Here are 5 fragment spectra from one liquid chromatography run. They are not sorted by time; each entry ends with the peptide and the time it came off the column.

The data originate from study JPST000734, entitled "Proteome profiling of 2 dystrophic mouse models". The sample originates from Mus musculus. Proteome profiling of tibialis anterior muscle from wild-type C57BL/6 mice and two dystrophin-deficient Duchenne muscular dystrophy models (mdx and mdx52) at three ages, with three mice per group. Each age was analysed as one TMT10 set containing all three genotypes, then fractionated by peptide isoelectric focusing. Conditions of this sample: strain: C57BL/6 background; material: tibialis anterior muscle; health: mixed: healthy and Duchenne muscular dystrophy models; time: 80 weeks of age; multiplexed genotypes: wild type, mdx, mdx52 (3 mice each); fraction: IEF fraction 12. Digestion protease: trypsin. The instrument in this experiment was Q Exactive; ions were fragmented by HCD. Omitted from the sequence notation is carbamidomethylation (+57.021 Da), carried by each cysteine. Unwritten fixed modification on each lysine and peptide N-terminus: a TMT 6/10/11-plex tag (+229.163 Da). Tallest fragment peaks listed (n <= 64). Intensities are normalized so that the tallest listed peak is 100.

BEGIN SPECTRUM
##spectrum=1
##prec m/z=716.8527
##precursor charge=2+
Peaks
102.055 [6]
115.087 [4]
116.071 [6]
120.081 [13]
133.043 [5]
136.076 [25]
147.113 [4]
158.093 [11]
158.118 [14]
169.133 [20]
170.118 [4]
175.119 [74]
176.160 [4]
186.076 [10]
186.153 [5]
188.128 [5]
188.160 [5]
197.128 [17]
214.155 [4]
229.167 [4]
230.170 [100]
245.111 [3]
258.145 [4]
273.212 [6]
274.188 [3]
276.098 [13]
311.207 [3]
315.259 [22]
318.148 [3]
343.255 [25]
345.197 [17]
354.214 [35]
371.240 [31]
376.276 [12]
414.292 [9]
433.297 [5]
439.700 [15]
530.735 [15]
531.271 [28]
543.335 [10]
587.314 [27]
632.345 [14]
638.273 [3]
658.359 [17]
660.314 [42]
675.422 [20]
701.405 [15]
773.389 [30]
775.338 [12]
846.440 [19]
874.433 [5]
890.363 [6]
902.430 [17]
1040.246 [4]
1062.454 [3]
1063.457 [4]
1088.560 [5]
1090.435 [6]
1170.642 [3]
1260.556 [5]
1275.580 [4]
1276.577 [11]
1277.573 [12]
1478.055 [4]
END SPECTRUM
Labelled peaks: 175.119 y1, 274.188 y2, 371.240 y3, 531.271 y4, 660.314 y5, 775.338 y6, 890.363 y7, 343.255 b1, 414.292 b2, 543.335 b3, 658.359 b4, 773.389 b5, 902.430 b6, 1062.454 b7, 158.093 y1-17, 354.214 y3-17, 315.259 a1, 874.433 a6, 169.133 int(PV-28), 197.128 int(PV), 102.055 Imm-E, 133.043 Imm-C(cam), 230.170 whole tag, 1063.457 b7 M+1
Candidates:
1. LAEDDECPVR 99%
Retention time: 29.2 min

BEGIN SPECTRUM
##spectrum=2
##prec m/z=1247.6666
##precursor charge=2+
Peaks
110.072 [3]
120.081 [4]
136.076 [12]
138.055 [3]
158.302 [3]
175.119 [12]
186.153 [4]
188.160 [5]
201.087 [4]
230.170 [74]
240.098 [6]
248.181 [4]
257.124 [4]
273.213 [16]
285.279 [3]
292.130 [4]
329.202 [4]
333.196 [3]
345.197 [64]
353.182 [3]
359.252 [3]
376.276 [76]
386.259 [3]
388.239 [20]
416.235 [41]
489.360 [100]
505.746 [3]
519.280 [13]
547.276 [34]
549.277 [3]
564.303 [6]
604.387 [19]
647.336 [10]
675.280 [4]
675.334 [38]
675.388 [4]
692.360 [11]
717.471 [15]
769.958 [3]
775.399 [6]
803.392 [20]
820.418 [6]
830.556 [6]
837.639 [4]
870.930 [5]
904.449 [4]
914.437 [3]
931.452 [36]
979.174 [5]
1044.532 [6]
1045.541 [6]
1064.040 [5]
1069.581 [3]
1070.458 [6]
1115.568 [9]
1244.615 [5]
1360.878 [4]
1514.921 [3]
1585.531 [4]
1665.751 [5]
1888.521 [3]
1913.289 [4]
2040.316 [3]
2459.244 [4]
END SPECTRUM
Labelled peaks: 376.276 y1, 489.360 y2, 604.387 y3, 717.471 y4, 830.556 y5, 345.197 b1, 416.235 b2, 547.276 b3, 675.334 b4, 803.392 b5, 931.452 b6, 1044.532 b7, 1115.568 b8, 1244.615 b9, 359.252 y1-17, 388.239 a2, 519.280 a3, 647.336 a4, 775.399 a5, 201.087 int(AE), 257.124 int(QQ), 292.130 int(YQ), 136.076 Imm-Y, 230.170 whole tag, 1045.541 b7 M+1
Candidates:
1. DAMQQQLAEYQELLDIK 99%
Retention time: 59.0 min

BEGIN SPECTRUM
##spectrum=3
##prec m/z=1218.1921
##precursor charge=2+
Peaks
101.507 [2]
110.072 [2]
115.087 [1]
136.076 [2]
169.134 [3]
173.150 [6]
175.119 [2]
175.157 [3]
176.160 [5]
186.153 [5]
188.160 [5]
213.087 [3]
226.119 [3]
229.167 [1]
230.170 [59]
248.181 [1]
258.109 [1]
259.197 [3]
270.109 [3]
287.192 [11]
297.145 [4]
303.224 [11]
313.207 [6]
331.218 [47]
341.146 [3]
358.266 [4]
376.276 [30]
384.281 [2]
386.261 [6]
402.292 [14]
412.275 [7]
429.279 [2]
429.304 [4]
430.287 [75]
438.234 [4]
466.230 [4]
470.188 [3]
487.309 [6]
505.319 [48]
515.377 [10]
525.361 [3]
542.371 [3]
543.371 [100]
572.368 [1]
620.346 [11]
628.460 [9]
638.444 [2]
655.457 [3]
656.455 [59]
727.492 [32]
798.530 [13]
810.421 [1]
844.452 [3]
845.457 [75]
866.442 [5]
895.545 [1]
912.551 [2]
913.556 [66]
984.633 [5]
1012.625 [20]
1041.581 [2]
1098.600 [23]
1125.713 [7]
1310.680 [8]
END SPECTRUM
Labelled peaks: 376.276 y1, 505.319 y2, 620.346 y3, 845.457 y5, 1041.581 y7, 1098.600 y8, 1310.680 y10, 331.218 b1, 430.287 b2, 543.371 b3, 656.455 b4, 727.492 b5, 798.530 b6, 913.556 b7, 1012.625 b8, 1125.713 b9, 358.266 y1-18, 487.309 y2-18, 810.421 y13-18^2, 412.275 b2-18, 525.361 b3-18, 638.444 b4-18, 895.545 b7-18, 303.224 a1, 402.292 a2, 515.377 a3, 628.460 a4, 984.633 a8, 213.087 int(PD), 226.119 int(PQ), 258.109 int(AAD), 270.109 int(PDG), 341.146 int(PQD), 466.230 int(PDGPV), 470.188 int(PQDE), 230.170 whole tag
Candidates:
1. TVLIAADVLPDGPVPQDEK 99%
Retention time: 56.0 min

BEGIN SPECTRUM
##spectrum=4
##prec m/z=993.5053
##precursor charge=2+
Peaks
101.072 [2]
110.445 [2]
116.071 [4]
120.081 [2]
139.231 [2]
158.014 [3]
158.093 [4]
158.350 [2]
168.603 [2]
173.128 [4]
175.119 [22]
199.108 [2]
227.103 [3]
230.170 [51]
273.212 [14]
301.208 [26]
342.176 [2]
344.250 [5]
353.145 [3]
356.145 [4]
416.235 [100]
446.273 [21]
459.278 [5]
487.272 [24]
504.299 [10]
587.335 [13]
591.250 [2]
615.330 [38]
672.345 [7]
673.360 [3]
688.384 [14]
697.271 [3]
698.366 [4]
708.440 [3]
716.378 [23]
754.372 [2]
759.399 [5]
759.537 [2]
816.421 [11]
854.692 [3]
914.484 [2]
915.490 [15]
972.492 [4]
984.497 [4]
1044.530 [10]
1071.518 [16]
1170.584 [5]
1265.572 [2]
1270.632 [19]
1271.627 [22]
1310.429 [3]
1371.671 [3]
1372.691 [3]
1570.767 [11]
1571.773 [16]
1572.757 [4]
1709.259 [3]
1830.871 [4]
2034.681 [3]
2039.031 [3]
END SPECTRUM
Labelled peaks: 175.119 y1, 446.273 y4, 759.399 y7, 816.421 y8, 915.490 y9, 1044.530 y10, 1270.632 y12, 1371.671 y13, 1570.767 y15, 301.208 b1, 416.235 b2, 487.272 b3, 615.330 b4, 716.378 b5, 1071.518 b8, 1170.584 b9, 158.093 y1-17, 698.366 b5-18, 273.212 a1, 459.278 a3, 587.335 a4, 688.384 a5, 984.497 prec-18^2, 199.108 int(TP), 227.103 int(PE), 356.145 int(PEE), 101.072 Imm-Q, 230.170 whole tag, 1271.627 y12 M+1, 1571.773 y15 M+1
Candidates:
1. ADAQTPEEVGPSEASLR 99%
Retention time: 34.1 min

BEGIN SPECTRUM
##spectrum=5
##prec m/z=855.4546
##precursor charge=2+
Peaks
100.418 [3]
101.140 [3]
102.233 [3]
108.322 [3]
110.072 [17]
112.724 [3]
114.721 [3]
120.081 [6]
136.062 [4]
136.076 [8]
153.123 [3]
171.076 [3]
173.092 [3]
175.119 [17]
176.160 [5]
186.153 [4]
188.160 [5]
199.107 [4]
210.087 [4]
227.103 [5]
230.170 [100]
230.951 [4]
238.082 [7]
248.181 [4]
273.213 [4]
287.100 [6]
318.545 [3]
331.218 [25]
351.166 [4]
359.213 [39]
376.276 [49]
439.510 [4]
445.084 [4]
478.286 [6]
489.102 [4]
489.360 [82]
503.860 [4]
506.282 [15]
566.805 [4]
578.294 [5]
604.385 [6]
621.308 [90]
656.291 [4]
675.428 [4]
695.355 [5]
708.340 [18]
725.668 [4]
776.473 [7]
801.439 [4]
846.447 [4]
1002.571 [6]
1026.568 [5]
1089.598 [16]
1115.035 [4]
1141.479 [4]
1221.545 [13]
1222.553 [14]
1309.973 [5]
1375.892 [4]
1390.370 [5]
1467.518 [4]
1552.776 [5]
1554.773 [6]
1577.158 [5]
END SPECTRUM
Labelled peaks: 376.276 y1, 489.360 y2, 604.385 y3, 675.428 y4, 776.473 y5, 1002.571 y7, 1089.598 y8, 359.213 b1, 506.282 b2, 621.308 b3, 708.340 b4, 1221.545 b9, 331.218 a1, 478.286 a2, 846.447 prec-18^2, 173.092 int(TA), 199.107 int(PE-28), 227.103 int(PE), 120.081 Imm-F, 230.170 whole tag, 1222.553 b9 M+1
Candidates:
1. EFDSPETADLK 99%
Retention time: 42.0 min